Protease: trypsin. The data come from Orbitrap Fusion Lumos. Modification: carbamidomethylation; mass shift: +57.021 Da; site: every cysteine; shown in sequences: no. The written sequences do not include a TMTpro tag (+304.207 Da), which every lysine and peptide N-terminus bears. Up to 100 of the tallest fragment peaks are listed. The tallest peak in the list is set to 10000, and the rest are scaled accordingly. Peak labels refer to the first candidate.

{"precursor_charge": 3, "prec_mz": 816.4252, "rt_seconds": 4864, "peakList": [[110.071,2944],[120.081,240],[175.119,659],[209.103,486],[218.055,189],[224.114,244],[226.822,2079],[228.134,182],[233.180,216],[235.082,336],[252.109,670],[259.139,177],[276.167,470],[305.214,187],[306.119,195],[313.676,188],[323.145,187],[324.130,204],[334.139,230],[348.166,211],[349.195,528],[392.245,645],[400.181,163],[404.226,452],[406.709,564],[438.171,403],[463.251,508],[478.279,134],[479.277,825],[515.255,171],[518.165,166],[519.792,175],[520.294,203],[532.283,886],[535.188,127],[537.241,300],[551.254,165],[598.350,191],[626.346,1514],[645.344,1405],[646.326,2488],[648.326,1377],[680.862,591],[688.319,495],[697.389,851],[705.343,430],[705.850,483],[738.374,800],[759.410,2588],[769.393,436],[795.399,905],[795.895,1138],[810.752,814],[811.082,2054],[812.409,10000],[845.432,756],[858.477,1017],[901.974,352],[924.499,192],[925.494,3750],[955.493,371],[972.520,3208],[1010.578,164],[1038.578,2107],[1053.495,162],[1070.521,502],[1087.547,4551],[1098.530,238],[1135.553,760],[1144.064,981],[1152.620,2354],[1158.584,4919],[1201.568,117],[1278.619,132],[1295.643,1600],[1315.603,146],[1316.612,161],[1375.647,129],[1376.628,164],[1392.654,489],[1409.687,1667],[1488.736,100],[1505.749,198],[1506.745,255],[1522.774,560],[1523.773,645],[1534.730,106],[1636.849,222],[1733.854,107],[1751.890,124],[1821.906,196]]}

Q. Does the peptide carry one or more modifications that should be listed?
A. Modifications to report: none.

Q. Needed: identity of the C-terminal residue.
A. R = arginine.

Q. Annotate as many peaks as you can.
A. 110.07 immonium H; 120.08 immonium F; 175.12 y1; 209.10 internal HA; 224.11 internal NH-CO; 228.13 internal LN; 252.11 internal NH; 259.14 y2-NH3; 276.17 y2; 305.21 intact tag; 323.15 internal NHA; 324.13 internal HAD; 334.14 internal FAD; 392.25 b1; 400.18 internal ADNV; 404.23 y3; 438.17 internal NHAD; 478.28 internal ILNH; 479.28 b2; 515.26 y4-NH3; 532.28 y4; 598.35 a3; 626.35 b3; 645.34 b9^2; 646.33 y5; 648.33 y11^2; 680.86 b10^2; 697.39 b4; 705.34 y12^2; 705.85 y12^2 M+1; 738.37 b11^2; 759.41 y6; 795.40 b12^2; 795.90 b12^2 M+1; 810.75 p-NH3^3; 811.08 p-NH3^3 M+1; 812.41 b5; 858.48 y7; 925.49 b6; 955.49 y8-NH3; 972.52 y8; 1010.58 a7; 1038.58 b7; 1070.52 y9-NH3; 1087.55 y9; 1152.62 b8; 1158.58 y10; 1278.62 y11-NH3; 1295.64 y11; 1392.65 y12-NH3; 1409.69 y12; 1505.75 y13-NH3; 1506.75 y13-NH3 M+1; 1522.77 y13; 1523.77 y13 M+1; 1733.85 y15-NH3; 1821.91 y16

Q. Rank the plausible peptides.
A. SSFADILNHADNVINQQTR, probability 99%

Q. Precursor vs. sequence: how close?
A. The expected m/z is 816.4248, making the error +0.5 ppm.

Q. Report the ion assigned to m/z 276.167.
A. At m/z 276.167 the ion is y2, which denotes the last 2 residues (TR), charge 1+.

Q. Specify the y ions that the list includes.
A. y1, y2, y3, y4, y5, y6, y7, y8, y9, y10, y11, y12, y13 and y16.